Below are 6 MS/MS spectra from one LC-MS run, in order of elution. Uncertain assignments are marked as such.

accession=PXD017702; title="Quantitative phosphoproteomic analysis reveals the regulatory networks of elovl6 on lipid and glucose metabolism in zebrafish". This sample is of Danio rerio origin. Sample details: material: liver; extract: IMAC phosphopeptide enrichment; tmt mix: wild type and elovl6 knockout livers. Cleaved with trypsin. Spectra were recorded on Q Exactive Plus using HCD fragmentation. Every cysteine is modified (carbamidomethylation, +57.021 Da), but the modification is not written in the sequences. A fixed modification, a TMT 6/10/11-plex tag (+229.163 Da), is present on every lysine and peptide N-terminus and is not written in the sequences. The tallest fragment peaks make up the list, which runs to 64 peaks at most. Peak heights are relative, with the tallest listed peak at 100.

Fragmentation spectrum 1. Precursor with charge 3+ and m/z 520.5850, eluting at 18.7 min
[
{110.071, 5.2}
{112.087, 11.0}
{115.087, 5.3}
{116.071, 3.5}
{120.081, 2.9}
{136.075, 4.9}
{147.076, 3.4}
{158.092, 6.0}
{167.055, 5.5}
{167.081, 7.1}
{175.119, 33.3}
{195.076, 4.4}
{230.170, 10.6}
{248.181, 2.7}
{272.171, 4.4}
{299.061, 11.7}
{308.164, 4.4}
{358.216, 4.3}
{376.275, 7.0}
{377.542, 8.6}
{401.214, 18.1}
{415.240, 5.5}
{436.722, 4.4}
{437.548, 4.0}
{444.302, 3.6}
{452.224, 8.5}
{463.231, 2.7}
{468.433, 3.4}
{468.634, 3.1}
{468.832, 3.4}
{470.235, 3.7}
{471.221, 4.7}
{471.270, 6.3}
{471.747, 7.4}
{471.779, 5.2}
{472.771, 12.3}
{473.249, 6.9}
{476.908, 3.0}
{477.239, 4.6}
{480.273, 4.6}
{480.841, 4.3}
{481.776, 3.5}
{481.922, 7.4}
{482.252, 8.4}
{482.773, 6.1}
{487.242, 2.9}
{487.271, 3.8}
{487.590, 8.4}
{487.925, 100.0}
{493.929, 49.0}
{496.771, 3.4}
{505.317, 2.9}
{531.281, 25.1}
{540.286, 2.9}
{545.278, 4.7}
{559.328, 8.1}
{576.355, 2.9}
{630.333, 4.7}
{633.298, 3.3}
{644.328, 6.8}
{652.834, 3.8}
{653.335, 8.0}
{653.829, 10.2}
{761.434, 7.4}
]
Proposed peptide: TLDRNYS[+79.9663]PER (prob. 99%)
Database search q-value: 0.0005
Residues whose order the peaks leave open: T1-L2, P8-E9
Ions assigned:
[
{110.071, 5.2} unknown
{112.087, 11.0} immonium R-17
{115.087, 5.3} unknown
{116.071, 3.5} unknown
{120.081, 2.9} unknown
{136.075, 4.9} immonium Y
{147.076, 3.4} unknown
{158.092, 6.0} y1-17
{167.055, 5.5} unknown
{167.081, 7.1} unknown
{175.119, 33.3} y1
{195.076, 4.4} unknown
{230.170, 10.6} tag ion
{248.181, 2.7} unknown
{272.171, 4.4} unknown
{299.061, 11.7} unknown
{308.164, 4.4} unknown
{358.216, 4.3} b4^2
{376.275, 7.0} unknown
{377.542, 8.6} unknown
{401.214, 18.1} y3
{415.240, 5.5} b5^2
{436.722, 4.4} unknown
{437.548, 4.0} unknown
{444.302, 3.6} b2
{452.224, 8.5} y7-98^2
{463.231, 2.7} unknown
{468.433, 3.4} unknown
{468.634, 3.1} unknown
{468.832, 3.4} unknown
{470.235, 3.7} y4-98
{471.221, 4.7} unknown
{471.270, 6.3} unknown
{471.747, 7.4} unknown
{471.779, 5.2} unknown
{472.771, 12.3} unknown
{473.249, 6.9} unknown
{476.908, 3.0} unknown
{477.239, 4.6} unknown
{480.273, 4.6} unknown
{480.841, 4.3} unknown
{481.776, 3.5} unknown
{481.922, 7.4} unknown
{482.252, 8.4} unknown
{482.773, 6.1} unknown
{487.242, 2.9} unknown
{487.271, 3.8} unknown
{487.590, 8.4} unknown
{487.925, 100.0} precursor-98^3
{493.929, 49.0} unknown
{496.771, 3.4} b6^2
{505.317, 2.9} unknown
{531.281, 25.1} b7-98^2
{540.286, 2.9} unknown
{545.278, 4.7} unknown
{559.328, 8.1} b3
{576.355, 2.9} unknown
{630.333, 4.7} unknown
{633.298, 3.3} y5-98
{644.328, 6.8} b9-98^2
{652.834, 3.8} unknown
{653.335, 8.0} unknown
{653.829, 10.2} unknown
{761.434, 7.4} unknown
]

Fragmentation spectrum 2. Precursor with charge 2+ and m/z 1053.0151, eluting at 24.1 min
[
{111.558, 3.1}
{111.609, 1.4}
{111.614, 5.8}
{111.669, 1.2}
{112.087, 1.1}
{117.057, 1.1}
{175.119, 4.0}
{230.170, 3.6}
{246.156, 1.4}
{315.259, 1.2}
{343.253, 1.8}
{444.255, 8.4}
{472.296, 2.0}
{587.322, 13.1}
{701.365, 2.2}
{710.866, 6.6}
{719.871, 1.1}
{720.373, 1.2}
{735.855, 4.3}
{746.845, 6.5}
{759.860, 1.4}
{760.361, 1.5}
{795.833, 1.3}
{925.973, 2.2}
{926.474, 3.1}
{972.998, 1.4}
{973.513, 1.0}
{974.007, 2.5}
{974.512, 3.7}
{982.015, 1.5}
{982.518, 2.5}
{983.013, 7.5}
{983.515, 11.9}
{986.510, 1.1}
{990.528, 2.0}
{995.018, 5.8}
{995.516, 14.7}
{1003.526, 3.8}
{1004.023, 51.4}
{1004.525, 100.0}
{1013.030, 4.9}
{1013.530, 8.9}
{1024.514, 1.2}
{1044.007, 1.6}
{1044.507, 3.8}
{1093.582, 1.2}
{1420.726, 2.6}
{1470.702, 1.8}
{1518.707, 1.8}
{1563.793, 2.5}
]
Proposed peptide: LEDGGPPEVSRQS[+79.9663]PTAR (prob. 80%) / LEDGGPPEVS[+79.9663]RQSPTAR (prob. 20%)
Ions assigned under the best match:
[
{111.558, 3.1} unknown
{111.609, 1.4} unknown
{111.614, 5.8} unknown
{111.669, 1.2} unknown
{112.087, 1.1} immonium R-17
{117.057, 1.1} unknown
{175.119, 4.0} y1
{230.170, 3.6} tag ion
{246.156, 1.4} y2
{315.259, 1.2} a1
{343.253, 1.8} b1
{444.255, 8.4} y4
{472.296, 2.0} b2
{587.322, 13.1} b3
{701.365, 2.2} b5
{710.866, 6.6} y14-98^2
{719.871, 1.1} unknown
{720.373, 1.2} unknown
{735.855, 4.3} unknown
{746.845, 6.5} unknown
{759.860, 1.4} y14^2
{760.361, 1.5} y14^2 M+1
{795.833, 1.3} unknown
{925.973, 2.2} unknown
{926.474, 3.1} unknown
{972.998, 1.4} unknown
{973.513, 1.0} unknown
{974.007, 2.5} unknown
{974.512, 3.7} unknown
{982.015, 1.5} unknown
{982.518, 2.5} unknown
{983.013, 7.5} unknown
{983.515, 11.9} unknown
{986.510, 1.1} unknown
{990.528, 2.0} unknown
{995.018, 5.8} unknown
{995.516, 14.7} unknown
{1003.526, 3.8} unknown
{1004.023, 51.4} precursor-98^2
{1004.525, 100.0} precursor-98^2 M+1
{1013.030, 4.9} unknown
{1013.530, 8.9} unknown
{1024.514, 1.2} b8
{1044.007, 1.6} precursor-18^2
{1044.507, 3.8} precursor-17^2
{1093.582, 1.2} unknown
{1420.726, 2.6} y14-98
{1470.702, 1.8} unknown
{1518.707, 1.8} y14
{1563.793, 2.5} b13-98
]

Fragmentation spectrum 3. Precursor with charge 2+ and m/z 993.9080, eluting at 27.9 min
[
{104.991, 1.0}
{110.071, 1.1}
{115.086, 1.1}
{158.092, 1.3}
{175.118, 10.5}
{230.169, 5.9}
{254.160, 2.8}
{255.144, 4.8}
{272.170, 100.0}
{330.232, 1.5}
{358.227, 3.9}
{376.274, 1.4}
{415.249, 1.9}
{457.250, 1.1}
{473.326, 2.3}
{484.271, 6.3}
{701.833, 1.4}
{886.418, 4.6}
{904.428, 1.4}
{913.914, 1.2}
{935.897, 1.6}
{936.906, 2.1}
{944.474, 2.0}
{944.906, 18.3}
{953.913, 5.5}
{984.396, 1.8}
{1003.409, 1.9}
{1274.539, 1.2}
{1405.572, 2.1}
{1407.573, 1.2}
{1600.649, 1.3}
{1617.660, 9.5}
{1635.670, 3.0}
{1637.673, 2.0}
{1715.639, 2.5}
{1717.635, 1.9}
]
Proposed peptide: QGS[+79.9663]GSSGNPMCMPDPR (prob. 75%) / QGSGS[+79.9663]SGNPMCMPDPR (prob. 5%) / QGSGSS[+79.9663]GNPMCMPDPR (prob. 5%)
Ions assigned under the best match:
[
{104.991, 1.0} unknown
{110.071, 1.1} unknown
{115.086, 1.1} unknown
{158.092, 1.3} y1-17
{175.118, 10.5} y1
{230.169, 5.9} tag ion
{254.160, 2.8} y2-18
{255.144, 4.8} y2-17
{272.170, 100.0} y2
{330.232, 1.5} a1
{358.227, 3.9} b1
{376.274, 1.4} unknown
{415.249, 1.9} b2
{457.250, 1.1} unknown
{473.326, 2.3} unknown
{484.271, 6.3} b3-98
{701.833, 1.4} unknown
{886.418, 4.6} b8-98
{904.428, 1.4} unknown
{913.914, 1.2} unknown
{935.897, 1.6} unknown
{936.906, 2.1} unknown
{944.474, 2.0} unknown
{944.906, 18.3} unknown
{953.913, 5.5} unknown
{984.396, 1.8} b8
{1003.409, 1.9} y8
{1274.539, 1.2} b11-98
{1405.572, 2.1} y13
{1407.573, 1.2} unknown
{1600.649, 1.3} unknown
{1617.660, 9.5} b14-98
{1635.670, 3.0} unknown
{1637.673, 2.0} unknown
{1715.639, 2.5} b14
{1717.635, 1.9} unknown
]

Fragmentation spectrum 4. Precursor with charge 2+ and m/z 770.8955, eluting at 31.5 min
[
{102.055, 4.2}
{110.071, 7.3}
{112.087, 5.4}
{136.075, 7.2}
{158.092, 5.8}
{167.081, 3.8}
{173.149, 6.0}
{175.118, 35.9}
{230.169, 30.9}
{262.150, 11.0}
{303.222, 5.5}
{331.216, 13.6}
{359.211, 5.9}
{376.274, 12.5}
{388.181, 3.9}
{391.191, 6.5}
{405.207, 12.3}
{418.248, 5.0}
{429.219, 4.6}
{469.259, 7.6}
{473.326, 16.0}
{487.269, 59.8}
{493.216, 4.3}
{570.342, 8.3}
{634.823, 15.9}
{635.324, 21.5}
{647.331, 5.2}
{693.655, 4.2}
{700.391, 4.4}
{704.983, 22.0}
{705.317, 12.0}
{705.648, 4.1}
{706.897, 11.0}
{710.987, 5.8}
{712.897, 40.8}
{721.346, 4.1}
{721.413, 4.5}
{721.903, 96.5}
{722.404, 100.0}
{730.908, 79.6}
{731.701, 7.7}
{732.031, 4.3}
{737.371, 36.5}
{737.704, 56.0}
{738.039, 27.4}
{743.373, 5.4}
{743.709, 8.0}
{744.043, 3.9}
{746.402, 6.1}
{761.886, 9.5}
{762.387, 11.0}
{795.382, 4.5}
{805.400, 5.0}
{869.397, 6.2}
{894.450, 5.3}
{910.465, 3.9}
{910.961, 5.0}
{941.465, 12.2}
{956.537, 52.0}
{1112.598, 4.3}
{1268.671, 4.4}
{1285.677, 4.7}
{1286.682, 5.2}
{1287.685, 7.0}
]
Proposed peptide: TSS[+79.9663]PIVLETER (prob. 98%)
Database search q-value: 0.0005
Residues whose order the peaks leave open: P4-I5, L7-E8, T9-E10
Ions assigned:
[
{102.055, 4.2} immonium E
{110.071, 7.3} unknown
{112.087, 5.4} immonium R-17
{136.075, 7.2} unknown
{158.092, 5.8} y1-17
{167.081, 3.8} unknown
{173.149, 6.0} unknown
{175.118, 35.9} y1
{230.169, 30.9} tag ion
{262.150, 11.0} unknown
{303.222, 5.5} a1
{331.216, 13.6} b1
{359.211, 5.9} unknown
{376.274, 12.5} unknown
{388.181, 3.9} y3-17
{391.191, 6.5} unknown
{405.207, 12.3} y3
{418.248, 5.0} b2
{429.219, 4.6} unknown
{469.259, 7.6} unknown
{473.326, 16.0} unknown
{487.269, 59.8} b3-98
{493.216, 4.3} unknown
{570.342, 8.3} unknown
{634.823, 15.9} unknown
{635.324, 21.5} unknown
{647.331, 5.2} y5
{693.655, 4.2} unknown
{700.391, 4.4} unknown
{704.983, 22.0} unknown
{705.317, 12.0} unknown
{705.648, 4.1} unknown
{706.897, 11.0} unknown
{710.987, 5.8} unknown
{712.897, 40.8} unknown
{721.346, 4.1} unknown
{721.413, 4.5} unknown
{721.903, 96.5} precursor-98^2
{722.404, 100.0} precursor-98^2 M+1
{730.908, 79.6} unknown
{731.701, 7.7} unknown
{732.031, 4.3} unknown
{737.371, 36.5} unknown
{737.704, 56.0} unknown
{738.039, 27.4} unknown
{743.373, 5.4} unknown
{743.709, 8.0} unknown
{744.043, 3.9} unknown
{746.402, 6.1} y6
{761.886, 9.5} precursor-18^2
{762.387, 11.0} precursor-18^2 M+1
{795.382, 4.5} b5
{805.400, 5.0} unknown
{869.397, 6.2} unknown
{894.450, 5.3} b6
{910.465, 3.9} unknown
{910.961, 5.0} unknown
{941.465, 12.2} unknown
{956.537, 52.0} y8
{1112.598, 4.3} y10-98
{1268.671, 4.4} unknown
{1285.677, 4.7} unknown
{1286.682, 5.2} unknown
{1287.685, 7.0} unknown
]

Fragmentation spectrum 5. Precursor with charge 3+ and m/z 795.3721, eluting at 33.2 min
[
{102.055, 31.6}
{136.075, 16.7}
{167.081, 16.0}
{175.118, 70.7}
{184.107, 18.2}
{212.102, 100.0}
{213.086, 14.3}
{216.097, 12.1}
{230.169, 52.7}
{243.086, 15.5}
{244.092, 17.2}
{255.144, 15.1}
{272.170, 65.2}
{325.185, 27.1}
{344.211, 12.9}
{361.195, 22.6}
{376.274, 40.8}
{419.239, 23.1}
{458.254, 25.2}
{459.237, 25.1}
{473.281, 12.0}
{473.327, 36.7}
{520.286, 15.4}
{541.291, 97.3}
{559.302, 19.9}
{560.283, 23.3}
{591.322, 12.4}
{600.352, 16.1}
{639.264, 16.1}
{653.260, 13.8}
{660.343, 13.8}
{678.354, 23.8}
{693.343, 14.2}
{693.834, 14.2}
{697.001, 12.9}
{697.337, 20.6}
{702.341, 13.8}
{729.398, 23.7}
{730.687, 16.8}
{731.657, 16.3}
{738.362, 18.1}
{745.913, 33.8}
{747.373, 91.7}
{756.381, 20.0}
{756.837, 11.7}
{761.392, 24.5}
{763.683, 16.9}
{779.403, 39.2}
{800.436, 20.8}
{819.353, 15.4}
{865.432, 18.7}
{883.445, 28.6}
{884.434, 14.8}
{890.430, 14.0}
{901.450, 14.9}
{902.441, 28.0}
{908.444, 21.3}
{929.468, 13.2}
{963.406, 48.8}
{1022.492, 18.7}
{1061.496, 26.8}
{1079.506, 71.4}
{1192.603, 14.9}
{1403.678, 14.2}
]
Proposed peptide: GGNT[+79.9663]PTGSPNLGNETSATFPR (prob. 90%) / GGNTPT[+79.9663]GSPNLGNETSATFPR (prob. 5%)
Residues whose order the peaks leave open: G1-G2, P5-S8, P9-L11
Ions assigned under the best match:
[
{102.055, 31.6} immonium E
{136.075, 16.7} unknown
{167.081, 16.0} unknown
{175.118, 70.7} y1
{184.107, 18.2} PN-28 internal
{212.102, 100.0} PN internal
{213.086, 14.3} unknown
{216.097, 12.1} NE-28 internal
{230.169, 52.7} tag ion
{243.086, 15.5} unknown
{244.092, 17.2} NE internal
{255.144, 15.1} y2-17
{272.170, 65.2} y2
{325.185, 27.1} PNL internal
{344.211, 12.9} b2
{361.195, 22.6} unknown
{376.274, 40.8} unknown
{419.239, 23.1} y3
{458.254, 25.2} b3
{459.237, 25.1} unknown
{473.281, 12.0} unknown
{473.327, 36.7} unknown
{520.286, 15.4} y4
{541.291, 97.3} b4-98
{559.302, 19.9} unknown
{560.283, 23.3} unknown
{591.322, 12.4} y5
{600.352, 16.1} unknown
{639.264, 16.1} b4
{653.260, 13.8} unknown
{660.343, 13.8} y6-18
{678.354, 23.8} y6
{693.343, 14.2} y13-18^2
{693.834, 14.2} y13-17^2
{697.001, 12.9} unknown
{697.337, 20.6} unknown
{702.341, 13.8} y13^2
{729.398, 23.7} unknown
{730.687, 16.8} unknown
{731.657, 16.3} unknown
{738.362, 18.1} unknown
{745.913, 33.8} unknown
{747.373, 91.7} unknown
{756.381, 20.0} unknown
{756.837, 11.7} unknown
{761.392, 24.5} y7-18
{763.683, 16.9} unknown
{779.403, 39.2} y7
{800.436, 20.8} unknown
{819.353, 15.4} b6-18
{865.432, 18.7} unknown
{883.445, 28.6} b8-98
{884.434, 14.8} unknown
{890.430, 14.0} y8-18
{901.450, 14.9} unknown
{902.441, 28.0} unknown
{908.444, 21.3} y8
{929.468, 13.2} unknown
{963.406, 48.8} b8-18
{1022.492, 18.7} y9
{1061.496, 26.8} y10-18
{1079.506, 71.4} y10
{1192.603, 14.9} unknown
{1403.678, 14.2} y13
]

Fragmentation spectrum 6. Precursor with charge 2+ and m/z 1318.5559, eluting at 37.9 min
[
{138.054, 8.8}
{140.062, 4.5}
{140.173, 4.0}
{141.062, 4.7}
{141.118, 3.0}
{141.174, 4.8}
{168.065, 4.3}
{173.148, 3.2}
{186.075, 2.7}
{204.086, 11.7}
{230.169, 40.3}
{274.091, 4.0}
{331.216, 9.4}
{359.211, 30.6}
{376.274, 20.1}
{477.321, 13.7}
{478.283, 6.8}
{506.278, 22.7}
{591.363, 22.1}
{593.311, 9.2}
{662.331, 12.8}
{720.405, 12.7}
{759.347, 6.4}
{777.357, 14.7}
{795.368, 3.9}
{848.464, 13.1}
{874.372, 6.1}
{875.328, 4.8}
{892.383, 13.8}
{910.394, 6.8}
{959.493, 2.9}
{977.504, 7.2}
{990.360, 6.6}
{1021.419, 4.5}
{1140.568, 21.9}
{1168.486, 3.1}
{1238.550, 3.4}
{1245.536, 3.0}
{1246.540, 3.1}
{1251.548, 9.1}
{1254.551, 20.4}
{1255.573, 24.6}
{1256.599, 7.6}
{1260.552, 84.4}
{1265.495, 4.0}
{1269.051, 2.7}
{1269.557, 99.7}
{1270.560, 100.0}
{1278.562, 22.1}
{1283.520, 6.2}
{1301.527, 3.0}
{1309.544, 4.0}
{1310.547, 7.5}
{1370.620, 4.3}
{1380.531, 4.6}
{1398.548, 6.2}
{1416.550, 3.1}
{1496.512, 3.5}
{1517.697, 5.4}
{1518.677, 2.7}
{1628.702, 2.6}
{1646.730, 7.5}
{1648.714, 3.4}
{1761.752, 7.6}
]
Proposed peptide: EFSS[+79.9663]DDEFDDYEQENTK (prob. 98%)
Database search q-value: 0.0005
Residues whose order the peaks leave open: S4-D5
Ions assigned:
[
{138.054, 8.8} unknown
{140.062, 4.5} unknown
{140.173, 4.0} unknown
{141.062, 4.7} unknown
{141.118, 3.0} unknown
{141.174, 4.8} unknown
{168.065, 4.3} unknown
{173.148, 3.2} unknown
{186.075, 2.7} unknown
{204.086, 11.7} unknown
{230.169, 40.3} tag ion
{274.091, 4.0} unknown
{331.216, 9.4} a1
{359.211, 30.6} b1
{376.274, 20.1} y1
{477.321, 13.7} y2
{478.283, 6.8} a2
{506.278, 22.7} b2
{591.363, 22.1} y3
{593.311, 9.2} b3
{662.331, 12.8} b4-98
{720.405, 12.7} y4
{759.347, 6.4} y10^2
{777.357, 14.7} b5-98
{795.368, 3.9} unknown
{848.464, 13.1} y5
{874.372, 6.1} unknown
{875.328, 4.8} b5
{892.383, 13.8} b6-98
{910.394, 6.8} unknown
{959.493, 2.9} y6-18
{977.504, 7.2} y6
{990.360, 6.6} b6
{1021.419, 4.5} b7-98
{1140.568, 21.9} y7
{1168.486, 3.1} b8-98
{1238.550, 3.4} unknown
{1245.536, 3.0} unknown
{1246.540, 3.1} unknown
{1251.548, 9.1} unknown
{1254.551, 20.4} unknown
{1255.573, 24.6} unknown
{1256.599, 7.6} unknown
{1260.552, 84.4} unknown
{1265.495, 4.0} unknown
{1269.051, 2.7} unknown
{1269.557, 99.7} precursor-98^2
{1270.560, 100.0} unknown
{1278.562, 22.1} unknown
{1283.520, 6.2} b9-98
{1301.527, 3.0} unknown
{1309.544, 4.0} precursor-18^2
{1310.547, 7.5} unknown
{1370.620, 4.3} y9
{1380.531, 4.6} unknown
{1398.548, 6.2} b10-98
{1416.550, 3.1} unknown
{1496.512, 3.5} b10
{1517.697, 5.4} y10
{1518.677, 2.7} unknown
{1628.702, 2.6} unknown
{1646.730, 7.5} y11
{1648.714, 3.4} unknown
{1761.752, 7.6} y12
]